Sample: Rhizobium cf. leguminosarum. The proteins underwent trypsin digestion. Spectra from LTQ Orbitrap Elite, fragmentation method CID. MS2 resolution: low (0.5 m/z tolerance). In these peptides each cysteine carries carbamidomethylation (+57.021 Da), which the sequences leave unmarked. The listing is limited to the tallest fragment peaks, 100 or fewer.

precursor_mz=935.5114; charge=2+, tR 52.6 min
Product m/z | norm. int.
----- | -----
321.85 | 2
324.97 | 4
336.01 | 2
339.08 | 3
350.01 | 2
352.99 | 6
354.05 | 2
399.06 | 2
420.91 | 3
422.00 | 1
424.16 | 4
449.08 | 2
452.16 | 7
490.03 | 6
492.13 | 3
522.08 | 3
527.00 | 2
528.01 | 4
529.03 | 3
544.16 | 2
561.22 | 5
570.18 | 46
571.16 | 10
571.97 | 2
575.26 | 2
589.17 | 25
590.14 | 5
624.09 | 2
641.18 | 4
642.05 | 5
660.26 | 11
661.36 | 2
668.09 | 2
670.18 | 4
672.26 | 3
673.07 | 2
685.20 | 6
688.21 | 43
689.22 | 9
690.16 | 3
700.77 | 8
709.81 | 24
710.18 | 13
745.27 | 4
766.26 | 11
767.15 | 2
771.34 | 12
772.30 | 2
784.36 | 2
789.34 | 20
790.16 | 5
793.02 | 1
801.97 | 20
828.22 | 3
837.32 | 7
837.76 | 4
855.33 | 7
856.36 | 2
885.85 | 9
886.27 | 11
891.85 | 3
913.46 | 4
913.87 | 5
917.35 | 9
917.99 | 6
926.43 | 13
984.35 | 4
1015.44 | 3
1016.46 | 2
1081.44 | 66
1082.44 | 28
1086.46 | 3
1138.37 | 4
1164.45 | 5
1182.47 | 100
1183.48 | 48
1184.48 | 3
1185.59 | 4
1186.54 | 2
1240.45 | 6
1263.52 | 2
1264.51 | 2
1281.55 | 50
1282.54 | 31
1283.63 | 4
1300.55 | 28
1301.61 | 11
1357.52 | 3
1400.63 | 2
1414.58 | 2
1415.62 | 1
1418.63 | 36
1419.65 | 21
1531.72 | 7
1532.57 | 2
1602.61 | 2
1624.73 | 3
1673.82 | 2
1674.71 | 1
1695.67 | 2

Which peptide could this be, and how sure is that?
- VPAAIHVTPEAVDGGPIAR 0.99

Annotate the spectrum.
b4 339.08, a5 424.16, b5 452.16, a6 561.22, y6 570.18, b6 589.17, b6 13C 590.14, y13(2+) 641.18, a7 660.26, b7-H2O 670.18, y7 685.20, b7 688.21, b7 13C 689.22, y14(2+) 709.81, y8-H2O or y15(2+) 766.26, b8-H2O 771.34, y8 784.36, b8 789.34, b8 13C 790.16, y16(2+) 801.97, y9 855.33, y9 13C 856.36, y18(2+) 885.85, p-H2O(2+) 926.43, y10 984.35, b10 1015.44, b10 13C 1016.46, y11 1081.44, y11 13C 1082.44, b11 1086.46, y12-H2O 1164.45, y12 1182.47, y12 13C 1183.48, b12 1185.59, b12 13C 1186.54, y13-H2O 1263.52, y13 1281.55, y13 13C 1282.54, b13 1300.55, b13 13C 1301.61, b14 1357.52, y14-H2O 1400.63, b15 1414.58, b15 13C 1415.62, y14 1418.63, y14 13C 1419.65, y15 1531.72, y15 13C 1532.57, b17 1624.73, y17 1673.82, y17 13C 1674.71

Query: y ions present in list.
y6, y7, y8, y9, y10, y11, y12, y13, y14, y15, y16, y17 and y18.